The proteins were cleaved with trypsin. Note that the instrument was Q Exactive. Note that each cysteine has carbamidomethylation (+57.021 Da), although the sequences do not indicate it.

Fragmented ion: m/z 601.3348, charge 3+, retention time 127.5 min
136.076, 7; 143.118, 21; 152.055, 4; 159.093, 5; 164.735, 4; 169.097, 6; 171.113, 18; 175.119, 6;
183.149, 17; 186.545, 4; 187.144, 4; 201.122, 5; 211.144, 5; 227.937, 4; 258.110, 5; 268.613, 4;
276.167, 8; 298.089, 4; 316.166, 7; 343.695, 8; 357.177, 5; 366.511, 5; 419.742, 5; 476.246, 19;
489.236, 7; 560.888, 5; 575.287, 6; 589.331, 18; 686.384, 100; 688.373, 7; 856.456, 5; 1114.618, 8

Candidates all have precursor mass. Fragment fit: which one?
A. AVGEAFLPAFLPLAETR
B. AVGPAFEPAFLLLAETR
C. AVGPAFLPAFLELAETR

The answer is AVGEAFLPAFLPLAETR, option A.

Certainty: 99%
Marked peaks:
- 686.384: y6
- 143.118: a2
- 476.246: y4
- 589.331: y5
- 171.113: b2
- 183.149: LP-CO internal
- 276.167: y2
- 343.695: y6++
- 1114.618: y10
- 688.373: b7
- 316.166: PAF internal
- 169.097: PA internal
- 575.287: b6
- 175.119: y1
- 856.456: b9
- 258.110: GEA internal
- 357.177: b4
- 211.144: LP internal